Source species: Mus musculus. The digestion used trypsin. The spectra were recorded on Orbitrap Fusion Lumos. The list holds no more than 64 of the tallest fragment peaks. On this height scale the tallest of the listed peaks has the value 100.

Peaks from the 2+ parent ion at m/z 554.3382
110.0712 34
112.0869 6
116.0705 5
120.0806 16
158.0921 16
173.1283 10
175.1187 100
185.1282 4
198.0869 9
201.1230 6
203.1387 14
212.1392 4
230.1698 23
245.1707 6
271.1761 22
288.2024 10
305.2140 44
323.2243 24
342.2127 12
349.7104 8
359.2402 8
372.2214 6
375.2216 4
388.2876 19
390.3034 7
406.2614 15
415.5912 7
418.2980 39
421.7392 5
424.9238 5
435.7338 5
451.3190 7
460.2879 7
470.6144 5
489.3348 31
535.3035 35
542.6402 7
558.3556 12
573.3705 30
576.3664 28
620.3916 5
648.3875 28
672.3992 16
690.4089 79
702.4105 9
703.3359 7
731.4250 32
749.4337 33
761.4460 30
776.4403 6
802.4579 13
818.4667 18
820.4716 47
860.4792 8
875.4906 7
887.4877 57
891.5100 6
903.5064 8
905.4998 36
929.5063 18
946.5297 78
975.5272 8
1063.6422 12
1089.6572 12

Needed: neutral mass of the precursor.
Mass (neutral) 1106.662 Da, computed as (m/z − 1.00728) × 2.

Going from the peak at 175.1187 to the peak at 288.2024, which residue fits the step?
With a residue mass of 113.0841, leucine or isoleucine (L/I) matches the gap of 113.0837.

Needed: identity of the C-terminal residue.
R, arginine.

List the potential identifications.
(+304.21)-TELTALR
Assignment confidence: 99%

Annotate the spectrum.
112.0869 is immonium R-NH3, 158.0921 is y1-NH3, 175.1187 is y1, 271.1761 is y2-NH3, 288.2024 is y2, 305.2140 is intact tag, 342.2127 is y3-NH3, 359.2402 is y3, 406.2614 is b1, 460.2879 is y4, 535.3035 is b2, 573.3705 is y5, 620.3916 is a3, 648.3875 is b3, 702.4105 is y6, 731.4250 is b4-H2O, 749.4337 is b4, 802.4579 is b5-H2O, 820.4716 is b5

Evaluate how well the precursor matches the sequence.
Referenced to the computed m/z of 554.3383, the error is -0.2 ppm.

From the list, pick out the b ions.
b1, b2, b3, b4 and b5.

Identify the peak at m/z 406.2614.
It is b1 at m/z 406.2614: the first residue (T), charge 1+.

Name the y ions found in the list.
y1, y2, y3, y4, y5 and y6.